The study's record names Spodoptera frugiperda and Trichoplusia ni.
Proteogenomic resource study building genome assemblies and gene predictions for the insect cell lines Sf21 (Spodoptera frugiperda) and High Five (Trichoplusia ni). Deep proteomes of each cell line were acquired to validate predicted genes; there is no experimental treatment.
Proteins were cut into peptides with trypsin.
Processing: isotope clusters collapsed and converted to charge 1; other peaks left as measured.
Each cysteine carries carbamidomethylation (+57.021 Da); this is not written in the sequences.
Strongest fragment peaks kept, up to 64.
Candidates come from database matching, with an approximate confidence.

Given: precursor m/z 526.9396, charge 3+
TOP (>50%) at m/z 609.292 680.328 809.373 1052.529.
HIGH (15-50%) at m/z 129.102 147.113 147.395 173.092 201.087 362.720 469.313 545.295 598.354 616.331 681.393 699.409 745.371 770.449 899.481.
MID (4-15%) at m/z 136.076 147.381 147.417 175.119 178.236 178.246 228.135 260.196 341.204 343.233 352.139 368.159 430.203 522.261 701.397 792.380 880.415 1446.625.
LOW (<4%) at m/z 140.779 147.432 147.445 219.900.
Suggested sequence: KINLETAEASDM(ox)IK 0.99
Elemental formula: C66H115N17O25S
Theoretical neutral mass: 1577.7971 Da
Matched intensity: 69%
Bond coverage: 9 of 13
Protein match: Succinate--CoA ligase [ADP-forming] subunit beta, mitochondrial (LOC113493526, A0A7E5VGA9)
Order not shown by the fragments: K1-L4, D11-M12
Annotated peaks:
y1 +K: 147.113
y2 +I: 260.196
y4 +DM(ox): 522.261
y5 +S: 609.292
y6 +A: 680.328
y7 +E: 809.373
y8 +A: 880.415
b4: 469.313
b5 +E: 598.354
b6 +T: 699.409
b7 +A: 770.449
b8 +E: 899.481
y1-H2O: 129.102
y3-CH4SO: 343.233
y5-CH4SO: 545.295
y6-CH4SO: 616.331
y7-CH4SO: 745.371
b6-H2O: 681.393
b6-H2O++: 341.204
TA internal: 173.092
AE internal: 201.087
IN internal: 228.135